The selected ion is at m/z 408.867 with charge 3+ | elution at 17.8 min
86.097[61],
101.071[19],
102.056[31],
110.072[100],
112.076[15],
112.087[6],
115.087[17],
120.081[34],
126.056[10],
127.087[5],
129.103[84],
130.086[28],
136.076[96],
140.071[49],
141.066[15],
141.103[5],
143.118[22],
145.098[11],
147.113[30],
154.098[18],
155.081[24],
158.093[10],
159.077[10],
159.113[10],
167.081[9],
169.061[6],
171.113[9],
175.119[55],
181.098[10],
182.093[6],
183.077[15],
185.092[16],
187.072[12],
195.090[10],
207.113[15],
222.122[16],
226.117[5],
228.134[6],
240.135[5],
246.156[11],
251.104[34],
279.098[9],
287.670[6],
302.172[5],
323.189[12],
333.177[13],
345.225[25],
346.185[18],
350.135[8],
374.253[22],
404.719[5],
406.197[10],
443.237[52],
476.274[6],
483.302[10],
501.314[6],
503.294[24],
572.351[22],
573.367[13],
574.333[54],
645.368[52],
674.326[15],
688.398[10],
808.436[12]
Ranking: {"ETADYAAEKAR": 0.99}
Elemental formula: C51H81N15O20; Theoretical neutral mass: 1223.5782 Da; Order not fixed by the main ion series: E1-D4
Assignments:
86.097[61] = ?,
101.071[19] = ?,
102.056[31] = a1,
110.072[100] = ?,
112.076[15] = ?,
112.087[6] = imm R-NH3,
115.087[17] = ?,
120.081[34] = ?,
126.056[10] = ?,
127.087[5] = ?,
129.103[84] = ?,
130.086[28] = ?,
136.076[96] = imm Y,
140.071[49] = ?,
141.066[15] = ?,
141.103[5] = ?,
143.118[22] = ?,
145.098[11] = ?,
147.113[30] = ?,
154.098[18] = ?,
155.081[24] = ?,
158.093[10] = y1-NH3,
159.077[10] = ?,
159.113[10] = ?,
167.081[9] = ?,
169.061[6] = ?,
171.113[9] = ?,
175.119[55] = y1,
181.098[10] = ?,
182.093[6] = ?,
183.077[15] = ?,
185.092[16] = ?,
187.072[12] = ?,
195.090[10] = ?,
207.113[15] = ?,
222.122[16] = ?,
226.117[5] = ?,
228.134[6] = ?,
240.135[5] = ?,
246.156[11] = y2,
251.104[34] = ?,
279.098[9] = ?,
287.670[6] = y5++,
302.172[5] = ?,
323.189[12] = y6++,
333.177[13] = ?,
345.225[25] = ?,
346.185[18] = ?,
350.135[8] = internal ADY,
374.253[22] = y3,
404.719[5] = y7++,
406.197[10] = ?,
443.237[52] = ?,
476.274[6] = ?,
483.302[10] = ?,
501.314[6] = ?,
503.294[24] = y4,
572.351[22] = ?,
573.367[13] = ?,
574.333[54] = y5,
645.368[52] = y6,
674.326[15] = ?,
688.398[10] = ?,
808.436[12] = y7

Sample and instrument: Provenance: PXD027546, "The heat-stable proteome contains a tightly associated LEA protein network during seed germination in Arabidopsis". Organism(s): Arabidopsis thaliana. Sample conditions: strain: Col-0; genotype: wild type; extract: heat-stable protein fraction. Proteolysis was carried out with trypsin. Which instrument and fragmentation? Q Exactive HF and HCD.